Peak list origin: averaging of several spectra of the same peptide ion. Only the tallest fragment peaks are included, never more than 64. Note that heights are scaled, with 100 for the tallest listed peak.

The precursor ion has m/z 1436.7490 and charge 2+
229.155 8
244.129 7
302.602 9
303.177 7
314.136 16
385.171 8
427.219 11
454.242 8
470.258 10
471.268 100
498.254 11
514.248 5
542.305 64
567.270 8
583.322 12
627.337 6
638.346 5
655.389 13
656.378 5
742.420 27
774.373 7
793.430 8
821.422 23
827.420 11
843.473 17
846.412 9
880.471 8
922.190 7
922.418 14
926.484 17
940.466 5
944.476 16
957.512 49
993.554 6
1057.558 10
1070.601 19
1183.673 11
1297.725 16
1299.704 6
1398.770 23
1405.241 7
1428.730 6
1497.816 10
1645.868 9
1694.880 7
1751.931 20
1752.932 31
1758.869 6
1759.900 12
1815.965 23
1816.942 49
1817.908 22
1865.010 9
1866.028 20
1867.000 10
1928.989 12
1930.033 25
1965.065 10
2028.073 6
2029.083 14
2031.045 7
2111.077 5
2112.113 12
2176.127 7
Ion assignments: 303.177 is y2, 314.136 is PTD internal, 385.171 is b4, 427.219 is PTDL internal, 454.242 is y4-NH3, 470.258 is a5, 471.268 is y4, 498.254 is b5, 514.248 is PTDLS internal, 542.305 is y5, 567.270 is b6-H2O, 627.337 is PTDLSL internal, 655.389 is y6, 742.420 is y7, 843.473 is y8, 880.471 is b9-CH4SO, 944.476 is b9, 957.512 is y9, 993.554 is b10-CH4SO, 1057.558 is b10, 1070.601 is y10, 1183.673 is y11, 1297.725 is y12, 1398.770 is y13, 1751.931 is y17-CH4SO, 1752.932 is y17-CH4SO iso1, 1865.010 is y18-CH4SO, 1866.028 is y18-CH4SO iso1, 2028.073 is y19, 2029.083 is y19 iso1
Likeliest peptide: APTDLSLM[+15.9949]VLGNM[+15.9949]VTNLINTSIAPAQR
Assignment confidence: firm
Alternative assignments: none
PTMs: oxidation on M8 and oxidation on M13
Formula: C122H210N34O41S2
Calculated mass: 2871.4834 Da
Order not shown by the fragments: A1-D4, S6-M8, G11-V14, P24-A25, Q26-R27

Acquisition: The sample under study is from Escherichia coli. Note that fragmentation was by HCD.